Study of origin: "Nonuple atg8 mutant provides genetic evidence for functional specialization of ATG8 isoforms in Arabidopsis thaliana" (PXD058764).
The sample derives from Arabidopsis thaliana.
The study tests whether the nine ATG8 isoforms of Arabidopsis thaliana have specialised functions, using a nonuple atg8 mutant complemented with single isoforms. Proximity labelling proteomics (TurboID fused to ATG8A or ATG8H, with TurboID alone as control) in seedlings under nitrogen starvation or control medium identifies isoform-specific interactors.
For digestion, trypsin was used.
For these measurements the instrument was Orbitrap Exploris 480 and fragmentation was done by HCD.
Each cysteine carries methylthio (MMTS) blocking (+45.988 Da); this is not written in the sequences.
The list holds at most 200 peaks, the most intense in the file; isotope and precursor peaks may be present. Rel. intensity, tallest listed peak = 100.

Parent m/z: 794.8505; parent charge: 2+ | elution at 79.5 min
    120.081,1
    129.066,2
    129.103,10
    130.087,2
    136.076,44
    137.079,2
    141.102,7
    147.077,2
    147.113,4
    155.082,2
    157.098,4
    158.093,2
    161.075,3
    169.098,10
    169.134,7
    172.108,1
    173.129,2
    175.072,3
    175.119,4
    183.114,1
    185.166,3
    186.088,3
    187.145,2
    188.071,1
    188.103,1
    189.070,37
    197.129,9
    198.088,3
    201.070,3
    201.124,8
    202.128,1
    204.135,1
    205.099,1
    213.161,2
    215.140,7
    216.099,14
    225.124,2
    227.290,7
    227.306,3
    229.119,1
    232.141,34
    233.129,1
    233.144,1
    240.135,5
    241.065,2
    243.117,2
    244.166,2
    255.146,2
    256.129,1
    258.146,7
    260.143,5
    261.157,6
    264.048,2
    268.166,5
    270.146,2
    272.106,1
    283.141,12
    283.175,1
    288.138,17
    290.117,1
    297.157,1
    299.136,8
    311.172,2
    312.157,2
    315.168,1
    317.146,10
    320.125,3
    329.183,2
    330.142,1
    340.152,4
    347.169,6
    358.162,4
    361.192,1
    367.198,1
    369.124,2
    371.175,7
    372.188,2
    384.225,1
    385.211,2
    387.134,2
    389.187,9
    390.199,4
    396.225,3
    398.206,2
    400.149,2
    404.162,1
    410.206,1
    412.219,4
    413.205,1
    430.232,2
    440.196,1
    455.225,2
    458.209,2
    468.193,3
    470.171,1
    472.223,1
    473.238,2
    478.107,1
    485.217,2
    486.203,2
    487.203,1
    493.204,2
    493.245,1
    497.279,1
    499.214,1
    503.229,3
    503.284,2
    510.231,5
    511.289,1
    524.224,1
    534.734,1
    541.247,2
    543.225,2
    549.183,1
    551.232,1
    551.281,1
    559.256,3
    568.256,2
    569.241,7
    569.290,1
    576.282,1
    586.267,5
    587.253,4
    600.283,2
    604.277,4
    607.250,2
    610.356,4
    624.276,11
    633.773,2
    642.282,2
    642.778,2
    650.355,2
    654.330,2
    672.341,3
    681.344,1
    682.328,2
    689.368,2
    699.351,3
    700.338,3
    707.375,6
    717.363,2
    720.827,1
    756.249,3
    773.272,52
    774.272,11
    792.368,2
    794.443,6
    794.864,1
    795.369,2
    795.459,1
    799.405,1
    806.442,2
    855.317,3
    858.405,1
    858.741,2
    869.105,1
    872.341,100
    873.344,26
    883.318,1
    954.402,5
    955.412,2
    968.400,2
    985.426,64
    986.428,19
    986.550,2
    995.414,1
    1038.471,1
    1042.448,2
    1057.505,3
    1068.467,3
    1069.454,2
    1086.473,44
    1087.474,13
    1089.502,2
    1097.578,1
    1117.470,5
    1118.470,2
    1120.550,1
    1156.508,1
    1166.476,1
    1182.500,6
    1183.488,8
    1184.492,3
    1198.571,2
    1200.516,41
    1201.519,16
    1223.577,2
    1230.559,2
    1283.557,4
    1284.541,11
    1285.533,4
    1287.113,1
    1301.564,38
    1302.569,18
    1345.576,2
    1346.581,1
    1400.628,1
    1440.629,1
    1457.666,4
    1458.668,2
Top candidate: MGVTNTIVCNYDGR
Confidence: 99%
Theoretical neutral mass: 1587.6844 Da; Matched intensity: 75%; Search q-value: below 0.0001; Stretches of unproven order: none
Matched peaks: GV-CO internal = 129.10; immonium Y = 136.08; immonium Y M+1 = 137.08; GV internal = 157.10; y1-NH3 = 158.09; a2 = 161.08; VT-CO internal = 173.13; y1 = 175.12; VT-H2O internal = 183.11; IV-CO internal = 185.17; TI-CO internal = 187.15; TN-CO internal = 188.10; b2 = 189.07; TI-H2O internal = 197.13; TN-H2O internal = 198.09; VT internal = 201.12; VT internal M+1 = 202.13; IV internal = 213.16; TI internal = 215.14; TN internal = 216.10; y2 = 232.14; y2 M+1 = 233.14; GVT-H2O internal = 240.14; GVT internal = 258.15; a3 = 260.14; CN internal = 264.05; b3 = 288.14; VTN-H2O internal = 297.16; TNT-H2O internal = 299.14; NTI-H2O internal = 311.17; VTN internal = 315.17; TNT internal = 317.15; NTI internal = 329.18; y3-NH3 = 330.14; y3 = 347.17; a4 = 361.19; b4-H2O = 371.18; GVTN internal = 372.19; b4 = 389.19; TNTI internal = 430.23; b5-H2O = 485.22; b5-NH3 = 486.20; b5-NH3 M+1 = 487.20; y4-NH3 = 493.20; b5 = 503.23; y4 = 510.23; y9-H2O^2+ = 534.73; a6 = 576.28; b6-H2O = 586.27; b6-NH3 = 587.25; b6 = 604.28; y5-NH3 = 607.25; y5 = 624.28; y11-H2O^2+ = 642.28; a7 = 689.37; b7-H2O = 699.35; b7-NH3 = 700.34; b7 = 717.36; y6-NH3 = 756.25; y6 = 773.27; y6 M+1 = 774.27; b8-NH3 = 799.41; y7-NH3 = 855.32; y7 = 872.34; y7 M+1 = 873.34; y8-NH3 = 968.40; y8 = 985.43; y8 M+1 = 986.43; y9-H2O = 1068.47; y9-NH3 = 1069.45; y9 = 1086.47; y9 M+1 = 1087.47; y10-H2O = 1182.50; y10-NH3 = 1183.49; y10-NH3 M+1 = 1184.49; y10 = 1200.52; y10 M+1 = 1201.52; y11-H2O = 1283.56; y11-NH3 = 1284.54; y11 = 1301.56; y11 M+1 = 1302.57; y12 = 1400.63; y13-NH3 = 1440.63; y13 = 1457.67; y13 M+1 = 1458.67